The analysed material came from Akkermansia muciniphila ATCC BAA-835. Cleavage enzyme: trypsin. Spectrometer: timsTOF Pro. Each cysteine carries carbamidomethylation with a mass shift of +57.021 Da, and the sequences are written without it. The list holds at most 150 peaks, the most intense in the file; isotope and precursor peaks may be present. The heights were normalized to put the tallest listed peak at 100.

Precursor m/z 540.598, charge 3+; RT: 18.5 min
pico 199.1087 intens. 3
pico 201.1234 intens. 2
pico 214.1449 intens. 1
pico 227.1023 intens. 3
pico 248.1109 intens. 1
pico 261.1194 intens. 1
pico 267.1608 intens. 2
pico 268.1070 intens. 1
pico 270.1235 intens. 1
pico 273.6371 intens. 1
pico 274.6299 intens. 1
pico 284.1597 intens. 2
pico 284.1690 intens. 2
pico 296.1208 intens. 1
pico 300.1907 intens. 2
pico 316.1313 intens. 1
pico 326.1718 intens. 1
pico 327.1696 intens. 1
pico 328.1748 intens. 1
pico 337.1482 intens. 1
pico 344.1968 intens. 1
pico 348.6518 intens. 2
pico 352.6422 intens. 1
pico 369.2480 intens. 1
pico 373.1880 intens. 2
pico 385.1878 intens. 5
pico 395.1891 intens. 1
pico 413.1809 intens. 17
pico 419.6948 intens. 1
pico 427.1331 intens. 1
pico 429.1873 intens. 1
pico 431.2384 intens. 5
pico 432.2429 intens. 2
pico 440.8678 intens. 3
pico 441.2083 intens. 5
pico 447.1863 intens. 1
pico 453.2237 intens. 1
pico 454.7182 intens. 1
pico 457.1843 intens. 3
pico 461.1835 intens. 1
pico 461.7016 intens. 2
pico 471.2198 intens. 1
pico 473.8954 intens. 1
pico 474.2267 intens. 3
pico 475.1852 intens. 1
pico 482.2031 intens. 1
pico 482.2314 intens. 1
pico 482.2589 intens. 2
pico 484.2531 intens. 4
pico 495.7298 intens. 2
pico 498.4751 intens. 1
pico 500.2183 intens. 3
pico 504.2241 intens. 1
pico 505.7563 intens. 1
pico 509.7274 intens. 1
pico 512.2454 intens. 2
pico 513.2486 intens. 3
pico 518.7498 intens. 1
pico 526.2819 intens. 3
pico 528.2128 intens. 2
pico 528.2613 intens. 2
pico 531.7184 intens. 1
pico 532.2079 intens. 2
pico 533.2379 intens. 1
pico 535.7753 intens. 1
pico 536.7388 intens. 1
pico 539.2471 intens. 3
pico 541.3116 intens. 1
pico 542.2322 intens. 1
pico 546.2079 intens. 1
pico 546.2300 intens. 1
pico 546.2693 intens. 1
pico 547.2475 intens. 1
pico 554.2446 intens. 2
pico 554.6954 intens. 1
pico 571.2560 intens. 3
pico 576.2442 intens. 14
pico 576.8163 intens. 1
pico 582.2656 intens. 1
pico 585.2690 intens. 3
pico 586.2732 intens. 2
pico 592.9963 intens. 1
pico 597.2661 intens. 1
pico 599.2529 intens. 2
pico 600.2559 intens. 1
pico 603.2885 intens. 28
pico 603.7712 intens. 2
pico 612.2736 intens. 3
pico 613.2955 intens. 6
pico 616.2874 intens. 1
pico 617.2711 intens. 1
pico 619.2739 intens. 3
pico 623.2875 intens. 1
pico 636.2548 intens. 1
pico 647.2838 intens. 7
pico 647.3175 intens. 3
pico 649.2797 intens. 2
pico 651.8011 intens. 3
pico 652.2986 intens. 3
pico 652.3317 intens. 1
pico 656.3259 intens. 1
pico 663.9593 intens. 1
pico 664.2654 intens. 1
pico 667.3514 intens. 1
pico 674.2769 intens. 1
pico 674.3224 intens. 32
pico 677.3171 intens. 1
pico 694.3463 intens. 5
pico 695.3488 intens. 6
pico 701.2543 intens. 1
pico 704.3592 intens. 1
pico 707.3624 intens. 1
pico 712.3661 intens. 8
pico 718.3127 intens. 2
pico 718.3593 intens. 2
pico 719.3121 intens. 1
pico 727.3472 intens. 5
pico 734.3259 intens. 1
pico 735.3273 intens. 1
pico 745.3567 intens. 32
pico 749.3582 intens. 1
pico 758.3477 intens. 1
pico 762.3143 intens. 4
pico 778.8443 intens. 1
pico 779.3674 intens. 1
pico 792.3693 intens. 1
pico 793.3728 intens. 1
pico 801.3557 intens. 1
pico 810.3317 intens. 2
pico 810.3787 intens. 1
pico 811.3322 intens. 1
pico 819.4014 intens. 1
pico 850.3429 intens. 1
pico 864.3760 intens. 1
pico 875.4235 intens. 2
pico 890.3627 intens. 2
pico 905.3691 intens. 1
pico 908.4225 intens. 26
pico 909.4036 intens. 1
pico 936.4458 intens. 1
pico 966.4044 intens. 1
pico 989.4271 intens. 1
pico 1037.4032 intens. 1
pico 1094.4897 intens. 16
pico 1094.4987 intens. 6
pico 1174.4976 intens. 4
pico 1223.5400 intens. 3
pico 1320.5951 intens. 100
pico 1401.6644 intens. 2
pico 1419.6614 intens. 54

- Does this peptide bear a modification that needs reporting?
  No, nothing to report.

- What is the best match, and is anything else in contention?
  SIVPEWYAAGDFHK
Confidence: 99%

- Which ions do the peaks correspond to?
  - 284.1690: y2
- 431.2384: y3
- 546.2693: y4
- 273.6371: y4^2+
- 603.2885: y5
- 674.3224: y6
- 745.3567: y7
- 373.1880: y7^2+
- 908.4225: y8
- 454.7182: y8^2+
- 1094.4987: y9
- 1223.5400: y10
- 612.2736: y10^2+
- 1320.5951: y11
- 440.8678: y11^3+
- 1419.6614: y12
- 473.8954: y12^3+
- 201.1234: b2
- 300.1907: b3
- 526.2819: b5
- 712.3661: b6
- 875.4235: b7
- 528.2613: y4-H2O
- 585.2690: y5-H2O
- 727.3472: y7-H2O
- 603.7712: y10-NH3^2+
- 651.8011: y11-H2O^2+
- 1401.6644: y12-H2O
- 694.3463: b6-H2O
- 199.1087: int PE-CO
- 227.1023: int PE
- 326.1718: int VPE
- 413.1809: int PEW
- 457.1843: int GDFH
- 512.2454: int VPEW
- 576.2442: int PEWY
- 647.2838: int PEWYA
- 718.3127: int PEWYAA
- 432.2429: y3 13C
- 586.2732: y5-H2O 13C
- 652.2986: y11-H2O^2+ 13C
- 719.3121: int PEWYAA 13C